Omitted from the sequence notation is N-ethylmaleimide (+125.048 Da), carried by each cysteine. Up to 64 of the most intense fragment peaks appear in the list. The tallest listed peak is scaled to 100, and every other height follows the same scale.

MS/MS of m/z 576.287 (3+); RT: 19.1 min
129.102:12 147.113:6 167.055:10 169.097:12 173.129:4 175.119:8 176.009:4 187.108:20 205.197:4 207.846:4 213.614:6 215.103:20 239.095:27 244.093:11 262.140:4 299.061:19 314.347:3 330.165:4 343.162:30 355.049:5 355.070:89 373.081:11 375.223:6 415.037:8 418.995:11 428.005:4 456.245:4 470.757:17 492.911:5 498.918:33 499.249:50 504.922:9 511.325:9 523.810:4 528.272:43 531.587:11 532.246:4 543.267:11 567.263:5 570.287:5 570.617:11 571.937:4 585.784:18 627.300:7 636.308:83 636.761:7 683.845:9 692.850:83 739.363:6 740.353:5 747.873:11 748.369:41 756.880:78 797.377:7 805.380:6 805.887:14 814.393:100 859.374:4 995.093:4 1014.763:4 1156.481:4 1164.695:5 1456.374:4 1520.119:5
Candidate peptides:
  VDQLTDDRTEKHNR, near certain
PTMs: none | Chemical formula: C69H115N25O27 | Calculated monoisotopic mass: 1725.8394 Da | Matched intensity: 61% | Cleavages seen: 9 of 13 | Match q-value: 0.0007 | Order not fixed by the main ion series: R8-K11, H12-N13
Fragment annotation: 814.393 -> y13(2+), 636.308 -> y10(2+), 692.850 -> y11(2+), 756.880 -> y12(2+), 528.272 -> y8(2+), 748.369 -> y12-NH3(2+), 343.162 -> b3, 215.103 -> b2, 187.108 -> a2, 585.784 -> y9(2+), 470.757 -> y7(2+), 805.887 -> y13-NH3(2+), 747.873 -> y12-H2O(2+), 244.093 -> int(DQ), 570.617 -> parent-NH3(3+), 543.267 -> y13(3+), 504.922 -> y12(3+), 683.845 -> y11-H2O(2+), 175.119 -> y1, 627.300 -> y10-H2O(2+), 213.614 -> y3(2+), 805.380 -> y13-H2O(2+), 570.287 -> parent-H2O(3+), 456.245 -> b4, 330.165 -> int(LTD)

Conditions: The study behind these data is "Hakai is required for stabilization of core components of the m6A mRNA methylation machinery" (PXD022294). Taxonomy: Drosophila melanogaster. Sample details: strain: S2R+; material: cells; genotype: control knockdown (lacZ dsRNA). The digest was prepared with trypsin. The measurements used Q Exactive Plus as the mass spectrometer and HCD for fragmentation.